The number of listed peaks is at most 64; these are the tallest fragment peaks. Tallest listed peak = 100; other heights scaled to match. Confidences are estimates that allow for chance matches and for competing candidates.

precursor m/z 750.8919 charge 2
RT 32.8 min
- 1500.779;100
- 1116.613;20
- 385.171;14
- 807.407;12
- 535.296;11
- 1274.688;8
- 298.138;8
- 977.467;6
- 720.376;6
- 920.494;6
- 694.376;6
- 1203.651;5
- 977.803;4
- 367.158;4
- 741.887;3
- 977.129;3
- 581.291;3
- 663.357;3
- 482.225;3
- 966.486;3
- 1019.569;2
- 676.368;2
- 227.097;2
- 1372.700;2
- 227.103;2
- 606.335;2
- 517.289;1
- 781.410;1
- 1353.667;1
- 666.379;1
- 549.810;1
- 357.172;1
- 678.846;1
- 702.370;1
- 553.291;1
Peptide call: PEASPVLSGGAPGPHK
Reliability: 0.99
Other possibilities: none in contention
PTMs: none; Elemental formula: C66H105N19O21; Calculated mass: 1499.7732 Da; Precursor mass error: -2.7 ppm; Matched intensity: 91%; Bond coverage: 11 of 15; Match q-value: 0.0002; Measured neutral mass: 1499.769 Da; Cleavage: one end was not made by the enzyme; Order not shown by the fragments: P12-K16
Peak identities:
mz,ion
1500.78,p
1116.61,y12
385.17,b4
807.41,y9
535.30,y5
1274.69,y14
298.14,b3
720.38,y8
920.49,y10
694.38,b7
1203.65,y13
367.16,b4-H2O
741.89,p-H2O^2
581.29,b6
663.36,y7
482.23,b5
966.49,b11
1019.57,y11
676.37,b7-H2O
227.10,b2
606.34,y6
781.41,b8
666.38,a7
549.81,y12-H2O^2
702.37,y15^2

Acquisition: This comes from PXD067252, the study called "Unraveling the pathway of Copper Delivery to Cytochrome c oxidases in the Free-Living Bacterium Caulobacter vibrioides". The sample under study is from Caulobacter vibrioides NA1000. Conditions of this sample: strain: NA1000; material: whole cells. Proteins were digested with trypsin. MS/MS acquired on timsTOF Pro.